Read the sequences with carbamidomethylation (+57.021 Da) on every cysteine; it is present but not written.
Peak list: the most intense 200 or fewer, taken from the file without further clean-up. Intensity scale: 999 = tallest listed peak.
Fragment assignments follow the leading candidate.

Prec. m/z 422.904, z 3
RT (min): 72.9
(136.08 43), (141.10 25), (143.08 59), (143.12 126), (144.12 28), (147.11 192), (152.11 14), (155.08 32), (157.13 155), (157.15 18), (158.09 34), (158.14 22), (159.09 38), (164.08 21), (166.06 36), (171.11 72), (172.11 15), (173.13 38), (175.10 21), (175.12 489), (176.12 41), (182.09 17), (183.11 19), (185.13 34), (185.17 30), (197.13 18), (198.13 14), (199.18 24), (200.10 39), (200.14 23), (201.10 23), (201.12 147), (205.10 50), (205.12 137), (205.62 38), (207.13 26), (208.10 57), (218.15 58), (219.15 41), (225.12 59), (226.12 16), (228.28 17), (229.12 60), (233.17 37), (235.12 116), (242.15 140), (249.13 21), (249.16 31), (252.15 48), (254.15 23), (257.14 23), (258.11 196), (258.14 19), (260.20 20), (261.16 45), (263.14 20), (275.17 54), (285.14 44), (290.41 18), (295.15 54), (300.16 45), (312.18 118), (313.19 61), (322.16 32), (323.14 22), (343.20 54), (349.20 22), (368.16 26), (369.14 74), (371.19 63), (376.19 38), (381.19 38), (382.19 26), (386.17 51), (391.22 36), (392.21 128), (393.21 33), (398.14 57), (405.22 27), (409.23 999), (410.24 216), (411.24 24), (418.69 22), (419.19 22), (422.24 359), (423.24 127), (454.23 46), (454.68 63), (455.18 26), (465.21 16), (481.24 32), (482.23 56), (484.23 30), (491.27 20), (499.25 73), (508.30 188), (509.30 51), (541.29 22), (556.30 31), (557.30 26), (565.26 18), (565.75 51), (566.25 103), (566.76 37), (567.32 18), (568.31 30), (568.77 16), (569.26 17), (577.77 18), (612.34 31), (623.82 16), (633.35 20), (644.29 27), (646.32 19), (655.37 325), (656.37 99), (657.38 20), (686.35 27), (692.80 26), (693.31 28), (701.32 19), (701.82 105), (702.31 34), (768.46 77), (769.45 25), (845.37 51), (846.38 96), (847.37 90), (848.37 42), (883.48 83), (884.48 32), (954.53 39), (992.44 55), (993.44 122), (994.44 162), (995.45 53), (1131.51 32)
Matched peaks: 143.08 internal-AA, 158.09 y1-NH3+, 172.11 internal-QA-CO, 175.12 y1+, 176.12 y1+ iso1, 197.13 internal-VP, 200.10 internal-QA, 201.12 internal-DI-CO, 205.12 y3++, 205.62 y3++ iso1, 207.13 internal-PH-CO, 225.12 b2-NH3+, 229.12 internal-DI, 233.17 internal-IF-CO, 235.12 internal-PH, 242.15 b2+, 258.11 internal-AAD, 261.16 internal-IF, 295.15 y2-NH3+, 300.16 internal-ADI, 312.18 y2+, 371.19 internal-AADI, 376.19 internal-DIF, 386.17 internal-QAAD, 391.22 y3-H2O+, 392.21 y3-NH3+, 393.21 y3-NH3+ iso1, 409.23 y3+, 410.24 y3+ iso1, 411.24 y3+ iso2, 481.24 b5-H2O+, 482.23 b5-NH3+, 491.27 y4-NH3+, 499.25 b5+, 508.30 y4+, 509.30 y4+ iso1, 568.31 y10-H2O++, 612.34 b6+, 655.37 y5+, 656.37 y5+ iso1, 657.38 y5+ iso2, 768.46 y6+, 883.48 y7+, 954.53 y8+
Peptide call: LQAADIFVPHR
Probability: 0.99
Other contenders: none found
Elemental formula: C58H91N17O15
Calculated mass: 1265.6881 Da
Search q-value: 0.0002
Protein: Tyrosine hydroxylase (TH, B7XAK2)
Protein positions: 317-327

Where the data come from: Sample organism: Bombyx mori. Recorded for this sample: material: whole animal; time: pupa, day 3 post-pupation; stage: pupa. The enzyme used for digestion was trypsin. Tandem mass spectra were obtained on Orbitrap Exploris 480 by means of HCD fragmentation.